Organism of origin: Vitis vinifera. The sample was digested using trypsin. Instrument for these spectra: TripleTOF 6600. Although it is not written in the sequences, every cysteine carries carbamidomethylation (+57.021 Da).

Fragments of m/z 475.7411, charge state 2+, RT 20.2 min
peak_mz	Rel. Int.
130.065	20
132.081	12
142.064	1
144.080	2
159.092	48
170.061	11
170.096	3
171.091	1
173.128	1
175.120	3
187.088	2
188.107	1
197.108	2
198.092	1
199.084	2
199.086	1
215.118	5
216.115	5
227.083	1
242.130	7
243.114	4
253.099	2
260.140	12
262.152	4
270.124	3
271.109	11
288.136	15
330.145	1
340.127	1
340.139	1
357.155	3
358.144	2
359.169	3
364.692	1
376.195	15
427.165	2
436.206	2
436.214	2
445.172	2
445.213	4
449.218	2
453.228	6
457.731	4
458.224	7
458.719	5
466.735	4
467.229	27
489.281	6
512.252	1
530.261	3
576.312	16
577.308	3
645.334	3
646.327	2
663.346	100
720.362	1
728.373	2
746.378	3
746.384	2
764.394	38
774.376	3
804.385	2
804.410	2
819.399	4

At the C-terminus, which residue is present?
Arginine (R).

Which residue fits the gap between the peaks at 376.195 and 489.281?
Spacing 113.086 -> leucine or isoleucine (L/I), residue mass 113.084.

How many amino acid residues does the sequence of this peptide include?
Number of residues: 8.

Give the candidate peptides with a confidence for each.
WTSSINSR
Posterior probability: 99%
Close rivals: n/a

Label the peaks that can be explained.
159.092 Imm-W; 175.120 y1; 260.140 a2; 262.152 y2; 270.124 b2-H2O; 288.136 b2; 357.155 b3-H2O; 359.169 y3-NH3; 376.195 y3; 466.735 precursor-H2O 2+; 467.229 precursor-NH3 2+; 489.281 y4; 576.312 y5; 577.308 y5 isotope; 645.334 y6-H2O; 646.327 y6-H2O isotope; 663.346 y6; 746.378 y7-H2O; 764.394 y7

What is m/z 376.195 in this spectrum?
m/z 376.195, ion y3, the last 3 residues (NSR), charge 1+.